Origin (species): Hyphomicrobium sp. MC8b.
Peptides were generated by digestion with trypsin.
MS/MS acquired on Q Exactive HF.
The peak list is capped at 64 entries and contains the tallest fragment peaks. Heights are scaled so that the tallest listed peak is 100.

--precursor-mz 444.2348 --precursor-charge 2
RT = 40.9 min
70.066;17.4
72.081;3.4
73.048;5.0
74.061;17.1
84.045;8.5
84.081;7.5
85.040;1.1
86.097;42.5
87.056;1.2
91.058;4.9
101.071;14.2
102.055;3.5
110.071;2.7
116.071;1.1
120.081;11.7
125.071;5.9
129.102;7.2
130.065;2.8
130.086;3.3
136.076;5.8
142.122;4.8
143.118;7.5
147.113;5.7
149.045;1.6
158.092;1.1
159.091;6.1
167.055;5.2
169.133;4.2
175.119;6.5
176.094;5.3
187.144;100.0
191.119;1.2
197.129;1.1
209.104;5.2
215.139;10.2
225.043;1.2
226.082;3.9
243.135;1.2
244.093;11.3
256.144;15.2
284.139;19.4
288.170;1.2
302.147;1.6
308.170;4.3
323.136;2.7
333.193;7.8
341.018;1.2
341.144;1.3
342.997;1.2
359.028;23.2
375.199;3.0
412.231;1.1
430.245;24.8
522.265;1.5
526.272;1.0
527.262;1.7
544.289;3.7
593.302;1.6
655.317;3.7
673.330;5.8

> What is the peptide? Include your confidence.
TLENPWK
Chance of being right: 0.99
Other contenders: none close

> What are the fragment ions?
70.066	immonium P
74.061	a1
84.045	immonium E-H2O
84.081	immonium K-NH3
86.097	immonium L/I
87.056	immonium N
102.055	immonium E
129.102	y1-H2O
130.086	y1-NH3
147.113	y1
159.091	immonium W
187.144	a2
197.129	b2-H2O
215.139	b2
226.082	internal EN-H2O
243.135	internal LE
244.093	internal EN
256.144	internal PW-CO
284.139	internal PW
323.136	internal ENP-H2O
333.193	y2
341.144	internal ENP
412.231	y3-H2O
430.245	y3
527.262	y4-NH3
544.289	y4
655.317	y5-H2O
673.330	y5